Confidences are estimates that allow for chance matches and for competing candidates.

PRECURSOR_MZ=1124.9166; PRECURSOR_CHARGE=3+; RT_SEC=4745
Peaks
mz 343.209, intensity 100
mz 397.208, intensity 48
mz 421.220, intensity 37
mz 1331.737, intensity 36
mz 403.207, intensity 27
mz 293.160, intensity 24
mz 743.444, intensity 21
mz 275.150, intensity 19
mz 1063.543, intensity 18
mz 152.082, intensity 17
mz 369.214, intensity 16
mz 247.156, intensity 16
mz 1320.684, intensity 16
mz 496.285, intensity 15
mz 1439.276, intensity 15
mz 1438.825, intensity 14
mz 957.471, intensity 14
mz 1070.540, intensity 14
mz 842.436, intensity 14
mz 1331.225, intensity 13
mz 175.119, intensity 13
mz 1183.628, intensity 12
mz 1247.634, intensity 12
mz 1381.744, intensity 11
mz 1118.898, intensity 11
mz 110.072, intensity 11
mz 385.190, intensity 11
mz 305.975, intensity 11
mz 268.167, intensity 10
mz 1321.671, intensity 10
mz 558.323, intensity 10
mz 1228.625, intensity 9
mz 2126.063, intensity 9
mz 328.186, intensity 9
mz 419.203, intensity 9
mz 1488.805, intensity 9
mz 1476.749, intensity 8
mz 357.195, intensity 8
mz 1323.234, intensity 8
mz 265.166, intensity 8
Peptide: (+42.01)-HLQPGMVLTVEPGIYFIDHLLDEALADPAR
Est. probability: 35%
Also possible: another sequence or form, probability 65%
Precursor neutral mass: 3371.728 Da
Peak assignments: 110.072 [imm. H], 152.082 [a1], 175.119 [y1], 265.166 [a2], 268.167 [PGI internal], 275.150 [b2-H2O], 293.160 [b2], 343.209 [y3], 357.195 [y7 2+], 385.190 [PGMV internal], 397.208 [EPGI internal], 403.207 [b7 2+], 421.220 [b3], 842.436 [y8], 957.471 [y9], 1063.543 [y19 2+], 1070.540 [y10], 1118.898 [precursor-H2O 3+], 1183.628 [y11], 1247.634 [b11], 1320.684 [y12], 1321.671 [b23-H2O 2+], 1476.749 [y27 2+], 2126.063 [y19]

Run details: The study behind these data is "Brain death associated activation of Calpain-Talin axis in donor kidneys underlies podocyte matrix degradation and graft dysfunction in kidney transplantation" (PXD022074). Species sampled: Homo sapiens. Recorded for this sample: run type: fraction series; material: kidney cortex biopsy, pooled; fraction: gel slice 13. Proteins were proteolysed with trypsin. Source instrument: Q Exactive HF.